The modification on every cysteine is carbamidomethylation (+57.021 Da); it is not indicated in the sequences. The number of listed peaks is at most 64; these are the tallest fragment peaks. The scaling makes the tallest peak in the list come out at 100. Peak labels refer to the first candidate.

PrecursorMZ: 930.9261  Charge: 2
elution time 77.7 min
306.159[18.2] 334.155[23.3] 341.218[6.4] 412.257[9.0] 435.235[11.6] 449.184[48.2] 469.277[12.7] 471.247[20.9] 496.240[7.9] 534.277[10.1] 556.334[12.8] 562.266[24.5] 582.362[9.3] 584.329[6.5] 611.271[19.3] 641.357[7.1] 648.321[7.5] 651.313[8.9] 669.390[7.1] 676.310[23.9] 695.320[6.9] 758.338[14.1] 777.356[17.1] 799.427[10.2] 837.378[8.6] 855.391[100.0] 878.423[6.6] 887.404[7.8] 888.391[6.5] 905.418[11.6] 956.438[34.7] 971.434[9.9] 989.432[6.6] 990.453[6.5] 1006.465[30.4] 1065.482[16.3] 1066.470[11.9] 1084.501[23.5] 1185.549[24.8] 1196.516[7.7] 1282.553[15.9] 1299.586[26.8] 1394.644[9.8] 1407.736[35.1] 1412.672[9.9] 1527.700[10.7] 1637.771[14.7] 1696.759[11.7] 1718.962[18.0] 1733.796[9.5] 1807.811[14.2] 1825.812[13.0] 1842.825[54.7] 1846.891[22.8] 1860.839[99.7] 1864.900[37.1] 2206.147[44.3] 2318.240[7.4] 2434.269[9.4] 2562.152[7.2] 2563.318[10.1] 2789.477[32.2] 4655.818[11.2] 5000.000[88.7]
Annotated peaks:
y7	855.391
precursor	1860.839
b3	449.184
y8	956.438
b8	1006.465
y11	1299.586
y10	1185.549
b4	562.266
b5	676.310
y9	1084.501
b2	334.155
y5	611.271
a2	306.159
b6	777.356
y11-NH3	1282.553
y6	758.338
b7	905.418
y13	1527.700
y12	1412.672
y7-H2O	837.378
y4	496.240
b7-H2O	887.404
b8-NH3	989.432
b7-NH3	888.391
Possible identities:
#1 FWDLNTQTPFDEYGK	high, 99%
Formula: C87H117N19O27; Calculated monoisotopic mass: 1859.8366 Da; Share of listed intensity explained: 48%; Cleavages seen: 10 of 14; Precursor neutral mass: 1859.838 Da
Looks chimeric with: LLDEIGDDTVIVVPGTYDHIHQVLK (3+), giving b4 471.247, b5 584.329, b6 641.357, y12 1407.736, y15 1718.962, y20 2206.147, y23 2563.318

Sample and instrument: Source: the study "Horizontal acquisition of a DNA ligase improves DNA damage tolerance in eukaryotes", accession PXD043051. The biological source of the sample is Adineta vaga. Conditions of this sample: material: whole animal soluble protein extract. enzyme=trypsin. Spectra were acquired on timsTOF Pro.